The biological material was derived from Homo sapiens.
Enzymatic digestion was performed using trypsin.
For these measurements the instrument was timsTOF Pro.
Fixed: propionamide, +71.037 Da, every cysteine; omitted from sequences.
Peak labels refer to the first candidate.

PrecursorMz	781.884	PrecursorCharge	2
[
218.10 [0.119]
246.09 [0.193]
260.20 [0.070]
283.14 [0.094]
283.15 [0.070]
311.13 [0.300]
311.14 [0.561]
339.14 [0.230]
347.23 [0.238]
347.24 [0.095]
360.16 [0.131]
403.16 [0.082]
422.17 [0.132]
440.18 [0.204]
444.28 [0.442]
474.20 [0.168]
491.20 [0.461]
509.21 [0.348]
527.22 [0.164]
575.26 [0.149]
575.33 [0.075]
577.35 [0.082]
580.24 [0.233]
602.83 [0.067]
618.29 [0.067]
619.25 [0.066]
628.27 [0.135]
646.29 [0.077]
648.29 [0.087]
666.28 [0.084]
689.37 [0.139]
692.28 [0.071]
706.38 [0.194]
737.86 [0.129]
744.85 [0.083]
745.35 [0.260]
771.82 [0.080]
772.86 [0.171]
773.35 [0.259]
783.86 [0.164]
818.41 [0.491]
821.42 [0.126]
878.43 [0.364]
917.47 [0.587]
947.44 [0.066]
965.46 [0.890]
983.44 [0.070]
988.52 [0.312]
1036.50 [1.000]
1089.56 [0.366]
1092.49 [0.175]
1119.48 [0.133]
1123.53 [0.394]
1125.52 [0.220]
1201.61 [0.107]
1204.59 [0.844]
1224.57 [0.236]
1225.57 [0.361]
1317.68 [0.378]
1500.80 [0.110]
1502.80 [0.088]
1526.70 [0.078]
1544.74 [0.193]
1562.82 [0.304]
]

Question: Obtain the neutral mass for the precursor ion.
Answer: Applying (m/z − 1.00728) × 2 yields 1561.753 Da.

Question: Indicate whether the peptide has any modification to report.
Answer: None to report.

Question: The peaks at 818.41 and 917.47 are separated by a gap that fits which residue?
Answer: The two peaks differ by 99.06; this matches valine (V), residue mass 99.07.

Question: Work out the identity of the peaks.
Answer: 218.10 = a2; 246.09 = b2; 260.20 = y2; 347.23 = y3; 403.16 = internal CLD; 444.28 = y4; 474.20 = b4; 575.26 = b5; 575.33 = y5; 618.29 = a6; 628.27 = b6-H2O; 646.29 = b6; 689.37 = y6; 737.86 = y13-NH3 2+; 745.35 = b7; 818.41 = y7; 917.47 = y8; 988.52 = y9; 1089.56 = y10; 1119.48 = b10; 1204.59 = y11; 1317.68 = y12

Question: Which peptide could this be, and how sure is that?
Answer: ACLDTAVENMPSLK 0.99

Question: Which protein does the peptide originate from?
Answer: Fatty acid synthase (FASN, P49327), residues 1226 to 1239.